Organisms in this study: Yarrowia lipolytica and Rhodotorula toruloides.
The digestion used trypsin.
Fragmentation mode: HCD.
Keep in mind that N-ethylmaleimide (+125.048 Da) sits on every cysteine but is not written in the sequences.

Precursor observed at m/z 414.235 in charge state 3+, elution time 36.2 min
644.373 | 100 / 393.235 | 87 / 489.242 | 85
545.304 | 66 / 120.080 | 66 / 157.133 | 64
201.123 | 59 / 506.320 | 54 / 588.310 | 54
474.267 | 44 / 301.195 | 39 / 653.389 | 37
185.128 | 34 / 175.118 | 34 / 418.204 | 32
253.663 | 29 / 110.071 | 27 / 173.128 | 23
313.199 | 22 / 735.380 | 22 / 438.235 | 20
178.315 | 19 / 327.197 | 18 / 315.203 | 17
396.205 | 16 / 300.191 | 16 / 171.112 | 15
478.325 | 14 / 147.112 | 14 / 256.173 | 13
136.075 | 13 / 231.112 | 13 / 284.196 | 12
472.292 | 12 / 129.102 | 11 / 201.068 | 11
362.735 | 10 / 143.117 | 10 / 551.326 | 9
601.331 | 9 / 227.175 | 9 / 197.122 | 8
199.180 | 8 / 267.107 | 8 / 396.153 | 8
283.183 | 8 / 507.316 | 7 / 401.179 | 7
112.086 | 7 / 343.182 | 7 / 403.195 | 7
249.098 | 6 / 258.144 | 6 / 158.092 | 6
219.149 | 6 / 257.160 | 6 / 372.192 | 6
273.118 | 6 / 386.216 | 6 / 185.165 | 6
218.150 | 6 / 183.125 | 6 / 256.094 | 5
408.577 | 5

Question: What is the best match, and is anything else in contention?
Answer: {"RVHLFVAGADR": "99%"}

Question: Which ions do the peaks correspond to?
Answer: {"immonium H": 110.071, "immonium R-NH3": 112.086, "b2-NH3²⁺": 120.080, "internal-VA-CO": 143.117, "y1-NH3": 158.092, "internal-VA": 171.112, "y1": 175.118, "b3²⁺": 197.122, "b4²⁺": 253.663, "b2": 256.173, "y2-NH3": 273.118, "b5²⁺": 327.197, "b3": 393.235, "y4-NH3": 401.179, "y4": 418.204, "a4": 478.325, "y5": 489.242, "b4": 506.320, "y6": 588.310, "b5": 653.389, "y7": 735.380}

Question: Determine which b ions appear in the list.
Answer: b2, b3, b4 and b5.

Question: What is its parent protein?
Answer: Translation initiation factor eIF-2B subunit alpha/beta/delta-like protein (FGENESH: predicted gene_3.562, A0A0K3CCG3, Rhodotorula toruloides), residues 547 to 557; it is shared, with other genes numbering 3.

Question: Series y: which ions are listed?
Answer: y1, y4, y5, y6 and y7.

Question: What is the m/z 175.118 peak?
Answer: m/z 175.118 corresponds to y1, i.e. the last residue (R), charge 1+.